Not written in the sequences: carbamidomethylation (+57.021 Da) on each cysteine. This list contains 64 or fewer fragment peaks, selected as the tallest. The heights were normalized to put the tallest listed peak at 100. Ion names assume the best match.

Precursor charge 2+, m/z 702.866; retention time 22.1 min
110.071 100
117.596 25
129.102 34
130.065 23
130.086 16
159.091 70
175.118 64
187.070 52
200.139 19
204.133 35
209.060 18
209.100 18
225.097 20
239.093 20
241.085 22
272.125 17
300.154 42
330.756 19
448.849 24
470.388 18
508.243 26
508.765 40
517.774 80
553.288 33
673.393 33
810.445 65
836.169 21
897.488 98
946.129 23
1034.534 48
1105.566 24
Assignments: 175.118 [y1 +R]; 673.393 [y6]; 810.445 [y7 +H]; 897.488 [y8 +S]; 1034.534 [y9 +H]; 517.774 [y9 2+]; 1105.566 [y10 +A]; 553.288 [y10 2+]; 187.070 [b2 +DA]; 300.154 [b3 +L]; 508.243 [b5 +AH]; 508.765 [y9-H2O 2+]; 209.100 [internal-AH]; 225.097 [internal-HS]; 110.071 [immonium H]
Candidate peptides:
#1 DALAHSHNLATVR [99%]
Chemical formula: C59H97N21O19 | Share of listed intensity explained: 65% | Bonds covered: 7 of 12 | Taxon: Nitrospira moscoviensis | Measured neutral mass: 1403.717 Da | Order not fixed by the main ion series: D1-A2, N8-V12

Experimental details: Source organism: Nitrospira moscoviensis. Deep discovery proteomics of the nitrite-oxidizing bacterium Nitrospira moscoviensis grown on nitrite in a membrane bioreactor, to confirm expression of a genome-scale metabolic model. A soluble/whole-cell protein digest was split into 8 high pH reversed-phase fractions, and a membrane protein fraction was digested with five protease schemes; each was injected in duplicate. Sample details: run type: fraction series; strain: M-1; genome: NZ_CP011801.1; material: cells; medium: NOB mineral salts medium with nitrite; setting: membrane bioreactor, steady state; extract: soluble protein fraction, high pH reversed-phase fractionated; fraction: high pH fraction 4. Digestion was done with trypsin. Run on Q Exactive.